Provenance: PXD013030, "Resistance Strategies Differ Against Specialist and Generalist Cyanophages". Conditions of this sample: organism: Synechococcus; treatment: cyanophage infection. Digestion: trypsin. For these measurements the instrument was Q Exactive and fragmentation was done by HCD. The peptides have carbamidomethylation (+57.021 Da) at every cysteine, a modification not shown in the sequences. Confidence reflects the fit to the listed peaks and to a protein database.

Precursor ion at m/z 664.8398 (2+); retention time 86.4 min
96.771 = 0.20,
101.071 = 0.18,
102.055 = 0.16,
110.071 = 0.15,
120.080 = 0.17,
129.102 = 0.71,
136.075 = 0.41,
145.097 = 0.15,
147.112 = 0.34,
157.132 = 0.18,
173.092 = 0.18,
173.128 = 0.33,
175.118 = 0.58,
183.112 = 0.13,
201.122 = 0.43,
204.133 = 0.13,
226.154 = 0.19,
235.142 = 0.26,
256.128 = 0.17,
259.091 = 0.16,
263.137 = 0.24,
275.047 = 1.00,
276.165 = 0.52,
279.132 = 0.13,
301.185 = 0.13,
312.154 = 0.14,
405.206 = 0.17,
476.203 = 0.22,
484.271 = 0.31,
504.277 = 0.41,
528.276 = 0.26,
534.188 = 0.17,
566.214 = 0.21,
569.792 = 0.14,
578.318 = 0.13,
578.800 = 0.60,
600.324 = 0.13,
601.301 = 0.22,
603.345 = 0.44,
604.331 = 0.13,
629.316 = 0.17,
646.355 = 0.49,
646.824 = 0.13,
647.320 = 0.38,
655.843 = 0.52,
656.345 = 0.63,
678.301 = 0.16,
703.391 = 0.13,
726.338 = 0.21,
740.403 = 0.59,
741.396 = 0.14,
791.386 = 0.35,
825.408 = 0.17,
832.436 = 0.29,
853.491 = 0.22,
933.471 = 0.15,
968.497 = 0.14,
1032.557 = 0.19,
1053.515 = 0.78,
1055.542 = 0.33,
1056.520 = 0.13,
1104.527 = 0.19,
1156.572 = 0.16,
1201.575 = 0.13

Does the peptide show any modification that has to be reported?
No modifications to list.

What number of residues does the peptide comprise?
12 residues in total.

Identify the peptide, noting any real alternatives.
ATTSDLHVVETR
Conf.: 99%

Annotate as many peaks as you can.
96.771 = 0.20 [?],
101.071 = 0.18 [?],
102.055 = 0.16 [E immonium],
110.071 = 0.15 [H immonium],
120.080 = 0.17 [?],
129.102 = 0.71 [?],
136.075 = 0.41 [?],
145.097 = 0.15 [a2],
147.112 = 0.34 [?],
157.132 = 0.18 [?],
173.092 = 0.18 [b2],
173.128 = 0.33 [?],
175.118 = 0.58 [y1],
183.112 = 0.13 [?],
201.122 = 0.43 [?],
204.133 = 0.13 [?],
226.154 = 0.19 [?],
235.142 = 0.26 [?],
256.128 = 0.17 [b3-H2O],
259.091 = 0.16 [?],
263.137 = 0.24 [?],
275.047 = 1.00 [?],
276.165 = 0.52 [y2],
279.132 = 0.13 [?],
301.185 = 0.13 [?],
312.154 = 0.14 [?],
405.206 = 0.17 [y3],
476.203 = 0.22 [b5],
484.271 = 0.31 [?],
504.277 = 0.41 [y4],
528.276 = 0.26 [y9++],
534.188 = 0.17 [?],
566.214 = 0.21 [?],
569.792 = 0.14 [y10-H2O++],
578.318 = 0.13 [?],
578.800 = 0.60 [y10++],
600.324 = 0.13 [?],
601.301 = 0.22 [?],
603.345 = 0.44 [y5],
604.331 = 0.13 [?],
629.316 = 0.17 [y11++],
646.355 = 0.49 [?],
646.824 = 0.13 [?],
647.320 = 0.38 [?],
655.843 = 0.52 [p-H2O++],
656.345 = 0.63 [p-H2O++ 13C],
678.301 = 0.16 [?],
703.391 = 0.13 [?],
726.338 = 0.21 [b7],
740.403 = 0.59 [y6],
741.396 = 0.14 [?],
791.386 = 0.35 [?],
825.408 = 0.17 [b8],
832.436 = 0.29 [?],
853.491 = 0.22 [y7],
933.471 = 0.15 [?],
968.497 = 0.14 [y8],
1032.557 = 0.19 [?],
1053.515 = 0.78 [b10],
1055.542 = 0.33 [y9],
1056.520 = 0.13 [?],
1104.527 = 0.19 [?],
1156.572 = 0.16 [?],
1201.575 = 0.13 [?]

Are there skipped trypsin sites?
None.

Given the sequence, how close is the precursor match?
The calculated m/z comes out at 664.8439, for an error of -6.1 ppm.